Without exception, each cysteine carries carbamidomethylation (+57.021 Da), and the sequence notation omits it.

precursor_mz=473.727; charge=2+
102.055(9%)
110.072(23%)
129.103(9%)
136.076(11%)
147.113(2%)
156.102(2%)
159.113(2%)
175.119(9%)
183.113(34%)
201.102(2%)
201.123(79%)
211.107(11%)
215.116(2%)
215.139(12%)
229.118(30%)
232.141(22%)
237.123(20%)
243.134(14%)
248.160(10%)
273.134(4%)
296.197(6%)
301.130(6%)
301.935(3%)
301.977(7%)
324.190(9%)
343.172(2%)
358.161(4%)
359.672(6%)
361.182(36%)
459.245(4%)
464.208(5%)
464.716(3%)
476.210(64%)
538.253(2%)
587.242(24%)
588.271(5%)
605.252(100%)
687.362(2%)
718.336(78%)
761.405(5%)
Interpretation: EVIEDEGR
Confidence: 0.99
Modified residues: none; Molecular formula: C38H63N11O17; Theoretical neutral mass: 945.4403 Da; Matched intensity: 75%; Bond coverage: 6 of 7
Fragment annotation: 175.119 y1, 232.141 y2, 361.182 y3, 476.210 y4, 605.252 y5, 718.336 y6, 359.672 y6++, 229.118 b2, 215.116 y2-NH3, 343.172 y3-H2O, 587.242 y5-H2O, 211.107 b2-H2O, 324.190 b3-H2O, 102.055 a1, 201.123 a2, 215.139 IE-CO internal, 243.134 IE internal, 358.161 IED internal

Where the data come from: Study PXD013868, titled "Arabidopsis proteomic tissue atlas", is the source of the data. Sample from Arabidopsis thaliana. Sample details: strain: Columbia-0; genotype: wild type. Enzyme: trypsin. MS2 spectra: HCD, acquired on Q Exactive HF.